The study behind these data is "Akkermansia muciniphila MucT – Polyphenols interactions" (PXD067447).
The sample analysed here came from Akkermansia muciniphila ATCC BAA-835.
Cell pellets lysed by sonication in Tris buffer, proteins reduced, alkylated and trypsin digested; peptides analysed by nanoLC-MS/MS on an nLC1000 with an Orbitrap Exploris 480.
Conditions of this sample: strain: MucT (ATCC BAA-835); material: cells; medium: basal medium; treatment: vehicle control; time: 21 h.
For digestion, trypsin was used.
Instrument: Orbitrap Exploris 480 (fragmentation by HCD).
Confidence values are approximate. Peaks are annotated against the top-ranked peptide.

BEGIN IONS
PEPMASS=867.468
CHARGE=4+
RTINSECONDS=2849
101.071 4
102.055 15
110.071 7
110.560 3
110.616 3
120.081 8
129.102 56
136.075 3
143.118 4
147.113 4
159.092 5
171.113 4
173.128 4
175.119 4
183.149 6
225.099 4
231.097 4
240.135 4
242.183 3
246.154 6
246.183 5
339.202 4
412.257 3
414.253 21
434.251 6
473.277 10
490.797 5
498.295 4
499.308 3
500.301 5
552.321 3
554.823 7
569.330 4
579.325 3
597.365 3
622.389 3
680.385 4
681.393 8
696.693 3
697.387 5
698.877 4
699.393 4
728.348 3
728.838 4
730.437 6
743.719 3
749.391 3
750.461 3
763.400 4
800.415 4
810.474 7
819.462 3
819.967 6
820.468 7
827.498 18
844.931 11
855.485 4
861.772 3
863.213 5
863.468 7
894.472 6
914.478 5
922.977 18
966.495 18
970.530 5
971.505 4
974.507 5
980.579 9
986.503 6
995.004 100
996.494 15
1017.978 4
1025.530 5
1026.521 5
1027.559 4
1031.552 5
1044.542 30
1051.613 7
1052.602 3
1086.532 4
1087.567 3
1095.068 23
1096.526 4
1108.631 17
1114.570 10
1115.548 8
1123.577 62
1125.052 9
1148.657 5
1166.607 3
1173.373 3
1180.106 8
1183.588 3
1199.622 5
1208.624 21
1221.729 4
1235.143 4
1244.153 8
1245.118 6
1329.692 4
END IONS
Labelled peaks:
175.119 y1
246.154 y2
698.877 y12^2
763.400 y13^2
844.931 y14^2
894.472 y15^2
922.977 y16^2
966.495 y17^2
995.004 y18^2
1044.542 y19^2
696.693 y19^3
1095.068 y20^2
1123.577 y21^2
749.391 y21^3
1180.106 y22^2
1208.624 y23^2
1244.153 y24^2
231.097 b2
569.330 b5
697.387 b6
810.474 b7
434.251 b8^2
980.579 b9
490.797 b9^2
1051.613 b10
1108.631 b11
554.823 b11^2
1221.729 b12
1329.692 b26^2
1031.552 b30^3
914.478 y16-NH3^2
986.503 y18-NH3^2
1086.532 y20-NH3^2
1114.570 y21-H2O^2
1199.622 y23-H2O^2
1235.143 y24-H2O^2
681.393 b14-H2O^2
1027.559 b21-NH3^2
863.213 p-NH3^4
143.118 int LG-CO
171.113 int LG
339.202 int PIQ
412.257 int IQLG
622.389 int PIQLGL
101.071 imm. Q
102.055 imm. E
110.071 imm. H
136.075 imm. Y
863.468 p-NH3^4+i
Candidate: TEKPIQLGLAGLGTVGSGVYETLCRNHALLEAR
Assignment confidence: almost certain
Elemental formula: C151H252N44O47S
Calculated mass: 3465.8402 Da
Bonds covered: 22 of 32
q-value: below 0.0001
From protein: Homoserine dehydrogenase (Amuc_1964, B2UNR1)
Protein positions: 2-34
Residues the ladder does not order: T1-E2, K3-I5, T22-N26, H27-L30